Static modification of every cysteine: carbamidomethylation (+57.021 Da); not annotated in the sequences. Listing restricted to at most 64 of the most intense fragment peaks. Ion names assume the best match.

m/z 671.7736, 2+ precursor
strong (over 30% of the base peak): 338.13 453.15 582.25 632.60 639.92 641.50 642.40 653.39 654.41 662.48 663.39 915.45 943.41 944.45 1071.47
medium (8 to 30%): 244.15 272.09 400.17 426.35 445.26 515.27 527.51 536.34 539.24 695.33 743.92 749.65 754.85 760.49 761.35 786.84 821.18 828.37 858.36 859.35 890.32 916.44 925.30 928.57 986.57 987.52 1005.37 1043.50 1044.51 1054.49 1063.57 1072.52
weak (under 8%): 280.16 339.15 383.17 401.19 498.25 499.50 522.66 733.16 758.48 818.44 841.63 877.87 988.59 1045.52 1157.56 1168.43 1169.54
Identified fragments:
y3+ +FMR: 453.15
y4+ +E: 582.25
y6+ +MD: 828.37
b5+: 515.27
b7+ +MD: 761.35
b8+ +E: 890.32
b10+ +FM: 1168.43
y7-NH3+: 925.30
b4-H2O+: 383.17
b5-NH3+: 498.25
a7+: 733.16
p-H2O++: 662.48
Ranked matches:
1. DGEVNMDEFMR	fair, 75%
2. DGVENMDEFMR	speculative, 25%

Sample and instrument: The sample was sourced from Arabidopsis thaliana. Proteolysis: trypsin. Instrument of acquisition: LTQ Orbitrap Velos. MS2 resolution: low (0.5 m/z tolerance).